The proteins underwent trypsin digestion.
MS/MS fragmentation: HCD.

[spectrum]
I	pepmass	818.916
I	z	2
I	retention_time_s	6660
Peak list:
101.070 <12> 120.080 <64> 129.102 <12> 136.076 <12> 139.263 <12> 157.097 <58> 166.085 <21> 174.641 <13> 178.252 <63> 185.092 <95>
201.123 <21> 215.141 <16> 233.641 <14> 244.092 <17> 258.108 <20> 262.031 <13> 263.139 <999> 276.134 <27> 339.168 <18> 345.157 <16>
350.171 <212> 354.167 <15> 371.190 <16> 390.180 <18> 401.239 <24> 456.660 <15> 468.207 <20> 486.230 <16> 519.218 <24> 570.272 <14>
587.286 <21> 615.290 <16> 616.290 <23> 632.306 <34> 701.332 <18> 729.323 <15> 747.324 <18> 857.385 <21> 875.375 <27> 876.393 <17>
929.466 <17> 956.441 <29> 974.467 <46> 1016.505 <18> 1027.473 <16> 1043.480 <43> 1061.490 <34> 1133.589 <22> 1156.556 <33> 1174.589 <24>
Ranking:
- GGFQELDQVSLLSPF (confidence 99%)
Modified residues: none
Chemical formula: C75H113N17O24
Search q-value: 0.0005
Neutral mass: 1635.817 Da
Termini: one end was not made by the enzyme
Order not fixed by the main ion series: G1-Q4
Ions assigned: 101.070: imm(Q), 120.080: imm(F), 157.097: internal SP-28, 166.085: y1, 185.092: internal SP, 201.123: internal SL, 244.092: internal DQ, 258.108: internal QE, 263.139: y2, 276.134: internal FQ, 350.171: y3, 371.190: internal QEL, 390.180: b4, 401.239: internal SLLS, 519.218: b5, 632.306: b6, 729.323: b7-18, 747.324: b7, 857.385: b8-18, 875.375: b8, 956.441: b9-18, 974.467: b9, 1043.480: b10-18, 1061.490: b10, 1156.556: b11-18, 1174.589: b11